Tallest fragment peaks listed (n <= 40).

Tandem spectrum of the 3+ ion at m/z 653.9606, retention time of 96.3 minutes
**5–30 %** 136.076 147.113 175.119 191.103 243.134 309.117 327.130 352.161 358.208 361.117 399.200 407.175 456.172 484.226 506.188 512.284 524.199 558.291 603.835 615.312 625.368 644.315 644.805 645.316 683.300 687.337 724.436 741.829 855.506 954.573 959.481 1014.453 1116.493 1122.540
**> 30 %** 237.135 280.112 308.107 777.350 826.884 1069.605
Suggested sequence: C[Carbamidomethyl]FVAC[Carbamidomethyl]EAYSK[Carbamidomethyl]EPGDAAK
Confidence: leaning, 70%
Lower-ranked matches: something else - doubtful, 30%
Neutral mass: 1958.860 Da
Labelled peaks: 280.112 is a2, 777.350 is y14^2, 826.884 is y15^2, 308.107 is b2, 558.291 is y6, 741.829 is y13^2, 136.076 is Imm-Y, 407.175 is b3, 959.481 is y9, 147.113 is y1, 1122.540 is y10, 361.117 is int AC[Carbamidomethyl]E, 687.337 is y7

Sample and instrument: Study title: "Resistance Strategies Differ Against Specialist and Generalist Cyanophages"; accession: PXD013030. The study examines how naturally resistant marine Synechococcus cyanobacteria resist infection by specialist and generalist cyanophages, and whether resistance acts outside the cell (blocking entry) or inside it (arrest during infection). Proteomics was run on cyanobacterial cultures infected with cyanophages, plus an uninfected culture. Sample details: organism: Synechococcus; treatment: cyanophage infection. Protein cleavage by trypsin. Acquired on Q Exactive with HCD.